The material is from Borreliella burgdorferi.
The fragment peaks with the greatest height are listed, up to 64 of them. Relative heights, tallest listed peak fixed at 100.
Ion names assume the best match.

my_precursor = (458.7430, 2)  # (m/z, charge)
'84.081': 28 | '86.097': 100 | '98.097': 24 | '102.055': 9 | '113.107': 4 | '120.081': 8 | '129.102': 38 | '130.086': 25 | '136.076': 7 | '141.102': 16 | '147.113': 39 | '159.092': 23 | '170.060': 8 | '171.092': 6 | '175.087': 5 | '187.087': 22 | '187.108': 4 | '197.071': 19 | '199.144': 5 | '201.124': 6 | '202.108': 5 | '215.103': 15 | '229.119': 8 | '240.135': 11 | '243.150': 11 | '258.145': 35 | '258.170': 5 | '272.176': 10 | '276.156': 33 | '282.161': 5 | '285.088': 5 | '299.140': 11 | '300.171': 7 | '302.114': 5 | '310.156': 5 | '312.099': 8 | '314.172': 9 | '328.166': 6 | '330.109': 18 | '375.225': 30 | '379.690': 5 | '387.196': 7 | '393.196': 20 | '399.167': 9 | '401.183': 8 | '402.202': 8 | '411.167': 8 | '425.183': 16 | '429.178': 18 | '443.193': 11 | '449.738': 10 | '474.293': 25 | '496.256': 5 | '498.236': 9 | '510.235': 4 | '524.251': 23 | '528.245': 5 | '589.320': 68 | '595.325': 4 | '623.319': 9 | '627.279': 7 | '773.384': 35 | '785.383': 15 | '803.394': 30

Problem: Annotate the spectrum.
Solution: 84.081 imm(K-NH3) | 86.097 imm(L/I) | 102.055 imm(E) | 129.102 y1-H2O | 130.086 y1-NH3 | 147.113 y1 | 328.166 b2 | 375.225 y3 | 425.183 b3-H2O | 443.193 b3 | 449.738 p-H2O^2 | 474.293 y4 | 524.251 b4-H2O | 589.320 y5

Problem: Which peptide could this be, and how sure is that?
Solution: [+42.0106]-ERN[+0.9840]VN[+0.9840]LK
Certainty: 98%
Next best: -

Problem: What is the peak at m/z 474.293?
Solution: The annotation at m/z 474.293 is y4, which stands for the last 4 residues (VNLK), charge 1+.